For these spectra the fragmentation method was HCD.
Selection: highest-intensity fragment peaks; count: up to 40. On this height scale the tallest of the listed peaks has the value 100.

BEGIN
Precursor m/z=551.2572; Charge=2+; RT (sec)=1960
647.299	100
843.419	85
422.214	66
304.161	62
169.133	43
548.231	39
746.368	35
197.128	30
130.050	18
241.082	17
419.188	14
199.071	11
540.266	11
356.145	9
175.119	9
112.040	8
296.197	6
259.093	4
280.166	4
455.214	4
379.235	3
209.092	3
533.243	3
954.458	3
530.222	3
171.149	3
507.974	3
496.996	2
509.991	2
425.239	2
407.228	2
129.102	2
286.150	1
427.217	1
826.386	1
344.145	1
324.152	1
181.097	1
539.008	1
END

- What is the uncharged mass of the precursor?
  1100.500 Da, where the mass equals 2 times (m/z − 1.00728).

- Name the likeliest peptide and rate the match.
  [Acetyl]-SEPVVEDER
Confidence: firm, 99%

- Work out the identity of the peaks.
  647.299 (y5); 843.419 (y7); 422.214 (y7++); 304.161 (y2); 169.133 (int PV-CO); 548.231 (y4); 746.368 (y6); 197.128 (int PV); 130.050 (b1); 241.082 (b2-H2O); 419.188 (y3); 540.266 (int PVVED); 356.145 (b3); 175.119 (y1); 296.197 (int PVV); 259.093 (b2); 455.214 (b4); 954.458 (y8-H2O); 530.222 (y4-H2O); 425.239 (int EPVV); 286.150 (y2-H2O); 427.217 (a4); 826.386 (y7-NH3); 344.145 (int VED); 324.152 (y5++)

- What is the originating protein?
  Aspartyl/asparaginyl beta-hydroxylase (ASPH, Q12797), residues 239 to 247.

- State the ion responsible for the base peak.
  At m/z 647.299: y5, corresponding to the last 5 residues (VEDER), charge 1+.

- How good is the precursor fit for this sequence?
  +1.1 ppm, based on a calculated m/z of 551.2566.